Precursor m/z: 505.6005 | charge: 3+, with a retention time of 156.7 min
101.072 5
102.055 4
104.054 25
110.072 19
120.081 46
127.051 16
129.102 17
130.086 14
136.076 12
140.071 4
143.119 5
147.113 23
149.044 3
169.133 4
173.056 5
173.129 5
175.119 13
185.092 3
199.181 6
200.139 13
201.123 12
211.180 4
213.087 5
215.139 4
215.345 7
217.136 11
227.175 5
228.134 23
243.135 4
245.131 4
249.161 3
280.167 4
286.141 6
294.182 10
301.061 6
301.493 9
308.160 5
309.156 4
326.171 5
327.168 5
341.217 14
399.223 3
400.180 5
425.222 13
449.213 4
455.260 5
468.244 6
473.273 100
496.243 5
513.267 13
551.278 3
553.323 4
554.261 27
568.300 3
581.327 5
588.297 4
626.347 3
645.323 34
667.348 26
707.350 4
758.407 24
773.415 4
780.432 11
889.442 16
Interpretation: GDINLLMLGDPGTAK
Confidence: 99%
Elemental formula: C65H111N17O22S; Bonds covered: 10 of 14; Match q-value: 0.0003; Observed mass: 1513.780 Da; Order not fixed by the main ion series: G1-D2, P11-A14
Fragment matches: 104.05 (immonium M); 129.10 (y1-H2O); 130.09 (y1-NH3); 147.11 (y1); 173.06 (b2); 185.09 (int. DP-CO); 199.18 (int. LL-CO); 200.14 (y2-H2O); 201.12 (y2-NH3); 213.09 (int. DP); 217.14 (int. LM-CO); 227.18 (int. LL); 228.13 (y5-H2O(2+)); 245.13 (int. LM); 286.14 (b3); 327.17 (int. PGTA); 341.22 (int. INL); 400.18 (b4); 455.26 (y5-H2O); 473.27 (y5); 496.24 (b5-NH3); 513.27 (b5); 588.30 (y6); 626.35 (b6); 645.32 (y7); 758.41 (y8); 889.44 (y9)

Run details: Conditions of this sample: organism: Gallus gallus; fraction: high-pH fraction 7. The digestion used trypsin. The instrument was Q Exactive, and the fragmentation method was HCD.